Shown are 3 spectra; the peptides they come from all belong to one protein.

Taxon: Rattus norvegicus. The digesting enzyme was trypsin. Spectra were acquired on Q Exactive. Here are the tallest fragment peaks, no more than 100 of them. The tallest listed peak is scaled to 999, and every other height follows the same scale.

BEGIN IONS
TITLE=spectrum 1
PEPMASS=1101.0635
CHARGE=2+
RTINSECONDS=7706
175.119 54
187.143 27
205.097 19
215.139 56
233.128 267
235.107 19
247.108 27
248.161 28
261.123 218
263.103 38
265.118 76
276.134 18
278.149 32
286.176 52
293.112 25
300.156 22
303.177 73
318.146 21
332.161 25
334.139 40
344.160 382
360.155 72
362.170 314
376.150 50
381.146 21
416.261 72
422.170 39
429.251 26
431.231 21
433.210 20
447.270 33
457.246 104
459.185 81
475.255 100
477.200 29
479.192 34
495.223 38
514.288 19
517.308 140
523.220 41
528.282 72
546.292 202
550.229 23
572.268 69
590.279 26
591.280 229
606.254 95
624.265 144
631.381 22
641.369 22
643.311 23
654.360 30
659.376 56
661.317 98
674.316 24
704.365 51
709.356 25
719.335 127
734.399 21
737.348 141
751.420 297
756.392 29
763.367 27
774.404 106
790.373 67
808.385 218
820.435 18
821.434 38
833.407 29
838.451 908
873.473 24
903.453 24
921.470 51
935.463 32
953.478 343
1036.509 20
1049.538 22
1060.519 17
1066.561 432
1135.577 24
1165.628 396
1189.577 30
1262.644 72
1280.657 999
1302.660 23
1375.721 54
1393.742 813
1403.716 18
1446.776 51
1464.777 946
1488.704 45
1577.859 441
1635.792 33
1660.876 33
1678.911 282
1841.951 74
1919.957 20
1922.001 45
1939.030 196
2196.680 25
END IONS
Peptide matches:
- FDPYTLAIDVLDSPHTIQR 99%
Fragment matches: 175.12 -> y(1); 187.14 -> int TL-CO; 215.14 -> int TL; 233.13 -> int PY-CO; 235.11 -> a(2); 247.11 -> int YT-H2O; 261.12 -> int PY; 263.10 -> b(2); 265.12 -> int YT; 286.18 -> int TLA; 300.16 -> int AID; 303.18 -> y(2); 332.16 -> a(3); 344.16 -> int PYT-H2O; 360.16 -> b(3); 362.17 -> int PYT; 376.15 -> int DPY; 416.26 -> y(3); 475.26 -> int PYTL; 477.20 -> int DPYT; 495.22 -> a(4); 517.31 -> y(4); 523.22 -> b(4); 546.29 -> int PYTLA; 606.25 -> b(5)-H2O; 624.27 -> b(5); 659.38 -> int PYTLAI; 709.36 -> a(6); 719.34 -> b(6)-H2O; 734.40 -> y(6)-NH3; 737.35 -> b(6); 751.42 -> y(6); 790.37 -> b(7)-H2O; 808.39 -> b(7); 820.44 -> y(7)-H2O; 838.45 -> y(7); 903.45 -> b(8)-H2O; 921.47 -> b(8); 935.46 -> y(8)-H2O; 953.48 -> y(8); 1049.54 -> y(9)-NH3; 1066.56 -> y(9); 1165.63 -> y(10); 1262.64 -> y(11)-H2O; 1280.66 -> y(11); 1375.72 -> y(12)-H2O; 1393.74 -> y(12); 1446.78 -> y(13)-H2O; 1464.78 -> y(13); 1577.86 -> y(14); 1678.91 -> y(15); 1922.00 -> y(17)-NH3; 1939.03 -> y(17)
Likely interfering peptide: EYFGAFGEIENIELPMDTK, 2+, precursor 1102.02. Ions: 248.16 -> y(2); 293.11 -> b(2); 591.28 -> y(5); 704.37 -> y(6); 833.41 -> y(7); 1189.58 -> y(10); 1302.66 -> y(11); 1635.79 -> y(14)

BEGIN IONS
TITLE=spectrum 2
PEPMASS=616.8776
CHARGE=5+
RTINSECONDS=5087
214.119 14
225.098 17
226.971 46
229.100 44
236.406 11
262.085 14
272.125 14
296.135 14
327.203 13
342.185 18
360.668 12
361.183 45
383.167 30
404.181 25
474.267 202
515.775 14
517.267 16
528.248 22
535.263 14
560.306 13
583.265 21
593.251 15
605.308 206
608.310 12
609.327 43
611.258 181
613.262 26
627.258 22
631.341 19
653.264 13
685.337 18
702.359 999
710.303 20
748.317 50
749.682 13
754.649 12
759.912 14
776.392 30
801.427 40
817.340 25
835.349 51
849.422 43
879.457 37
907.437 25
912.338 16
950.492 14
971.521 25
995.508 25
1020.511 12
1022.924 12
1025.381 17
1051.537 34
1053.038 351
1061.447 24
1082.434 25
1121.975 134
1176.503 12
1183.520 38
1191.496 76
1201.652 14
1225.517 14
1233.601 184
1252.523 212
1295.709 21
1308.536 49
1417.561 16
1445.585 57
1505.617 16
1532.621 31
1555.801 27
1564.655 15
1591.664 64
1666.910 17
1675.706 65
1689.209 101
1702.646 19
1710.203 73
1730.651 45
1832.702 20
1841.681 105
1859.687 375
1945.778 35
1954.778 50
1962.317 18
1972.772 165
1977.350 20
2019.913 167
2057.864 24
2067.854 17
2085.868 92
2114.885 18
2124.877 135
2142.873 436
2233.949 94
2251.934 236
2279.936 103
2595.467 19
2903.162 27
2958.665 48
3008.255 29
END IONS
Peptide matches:
- HASSPMHSPEPDC(cam)C(cam)HELLGHVPMLADR 99%
Fragment matches: 225.10 -> int HS; 229.10 -> int PM; 272.13 -> int SSP; 296.14 -> b(3); 342.19 -> int PML; 361.18 -> y(3); 383.17 -> b(4); 474.27 -> y(4); 528.25 -> int PMLAD; 583.27 -> a(6); 593.25 -> b(6)-H2O; 605.31 -> y(5); 611.26 -> b(6); 685.34 -> y(6)-NH3; 702.36 -> y(6); 748.32 -> b(7); 801.43 -> y(7); 817.34 -> b(8)-H2O; 835.35 -> b(8); 995.51 -> y(9); 1061.45 -> b(10); 1702.65 -> a(15); 1730.65 -> b(15); 1841.68 -> b(16)-H2O; 1859.69 -> b(16); 1972.77 -> b(17); 2019.91 -> y(17); 2057.86 -> a(18); 2067.85 -> b(18)-H2O; 2085.87 -> b(18); 2114.89 -> a(19); 2124.88 -> b(19)-H2O; 2142.87 -> b(19); 2251.93 -> a(20); 2279.94 -> b(20)

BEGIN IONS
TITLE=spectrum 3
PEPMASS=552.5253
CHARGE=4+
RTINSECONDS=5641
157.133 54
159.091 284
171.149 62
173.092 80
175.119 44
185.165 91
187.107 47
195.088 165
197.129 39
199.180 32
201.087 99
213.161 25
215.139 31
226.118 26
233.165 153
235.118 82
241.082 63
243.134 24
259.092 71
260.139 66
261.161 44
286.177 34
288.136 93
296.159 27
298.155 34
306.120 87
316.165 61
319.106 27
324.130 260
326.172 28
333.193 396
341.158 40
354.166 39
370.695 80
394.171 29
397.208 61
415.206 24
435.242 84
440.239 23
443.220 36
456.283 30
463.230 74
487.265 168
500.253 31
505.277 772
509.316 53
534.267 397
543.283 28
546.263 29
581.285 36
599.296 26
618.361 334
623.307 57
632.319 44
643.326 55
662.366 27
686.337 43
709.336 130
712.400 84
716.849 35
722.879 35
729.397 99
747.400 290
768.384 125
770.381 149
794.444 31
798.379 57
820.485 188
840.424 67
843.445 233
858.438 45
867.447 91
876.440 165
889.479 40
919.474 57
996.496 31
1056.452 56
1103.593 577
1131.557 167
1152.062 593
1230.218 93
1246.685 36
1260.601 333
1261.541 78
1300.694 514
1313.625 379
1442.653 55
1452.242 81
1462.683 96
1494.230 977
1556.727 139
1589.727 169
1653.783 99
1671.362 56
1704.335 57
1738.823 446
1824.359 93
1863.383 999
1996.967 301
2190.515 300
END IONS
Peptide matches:
- HGEPIPHVEYTAEEIATWK 99%
Fragment matches: 159.09 -> Imm-W; 195.09 -> b(2); 286.18 -> int IAT; 306.12 -> b(3)-H2O; 316.17 -> b(6)^2+; 324.13 -> b(3); 333.19 -> y(2); 397.21 -> int GEPI; 463.23 -> int PHVE; 487.27 -> y(4)-H2O; 505.28 -> y(4); 534.27 -> b(5); 618.36 -> y(5); 729.40 -> y(6)-H2O; 747.40 -> y(6); 768.38 -> b(7); 858.44 -> y(7)-H2O; 867.45 -> b(8); 876.44 -> y(7); 996.50 -> b(9); 1260.60 -> b(11); 1313.63 -> b(12)-H2O; 1442.65 -> b(13)-H2O; 1589.73 -> b(14)

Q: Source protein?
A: Tyrosine 3-monooxygenase (Th, P04177).

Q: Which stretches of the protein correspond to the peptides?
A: HGEPIPHVEYTAEEIATWK (216-234), HASSPMHSPEPDCCHELLGHVPMLADR (317-343), FDPYTLAIDVLDSPHTIQR (460-478).

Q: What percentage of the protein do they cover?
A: Residues covered: 65; residues in the protein: 498; coverage: 13%.